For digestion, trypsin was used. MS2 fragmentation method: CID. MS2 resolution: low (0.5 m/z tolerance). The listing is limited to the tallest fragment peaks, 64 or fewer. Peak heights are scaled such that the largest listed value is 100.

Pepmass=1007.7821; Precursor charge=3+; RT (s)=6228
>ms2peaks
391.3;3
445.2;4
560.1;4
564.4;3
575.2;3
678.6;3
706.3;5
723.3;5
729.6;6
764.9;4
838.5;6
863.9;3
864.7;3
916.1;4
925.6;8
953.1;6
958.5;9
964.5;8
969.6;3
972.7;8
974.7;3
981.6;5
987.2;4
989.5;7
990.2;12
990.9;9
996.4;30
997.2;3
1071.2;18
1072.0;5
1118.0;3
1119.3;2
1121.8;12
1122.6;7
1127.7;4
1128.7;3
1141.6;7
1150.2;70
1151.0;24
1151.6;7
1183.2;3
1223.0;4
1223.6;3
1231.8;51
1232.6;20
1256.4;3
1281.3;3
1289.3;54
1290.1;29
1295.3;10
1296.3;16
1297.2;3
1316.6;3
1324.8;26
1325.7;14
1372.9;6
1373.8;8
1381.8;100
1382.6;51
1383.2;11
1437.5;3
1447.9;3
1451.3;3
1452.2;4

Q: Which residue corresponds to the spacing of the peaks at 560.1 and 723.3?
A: The step is 163.2; tyrosine (Y) has residue mass 163.1 and matches it.

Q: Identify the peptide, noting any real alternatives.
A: MQNADYGTYQC(pam)FATNDYGTSLSKPFK
Probability: 0.90

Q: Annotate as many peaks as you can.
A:
  391.3 y3
  445.2 b4
  560.1 b5
  564.4 y10++
  706.3 b6-NH3
  723.3 b6
  729.6 y13++
  764.9 y14++
  838.5 y15++
  925.6 y16++
  964.5 y9
  989.5 y17++
  1071.2 y18++
  1121.8 y19++
  1127.7 y10
  1128.7 y10 13C
  1150.2 y20++
  1231.8 y21++
  1289.3 y22++
  1324.8 y23++
  1381.8 y24++

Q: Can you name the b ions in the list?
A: b4, b5 and b6.

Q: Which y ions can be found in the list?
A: y3, y9, y10, y13, y14, y15, y16, y17, y18, y19, y20, y21, y22, y23 and y24.

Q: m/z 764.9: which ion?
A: m/z 764.9: y14++, the last 14 residues (ATNDYGTSLSKPFK), charge 2+.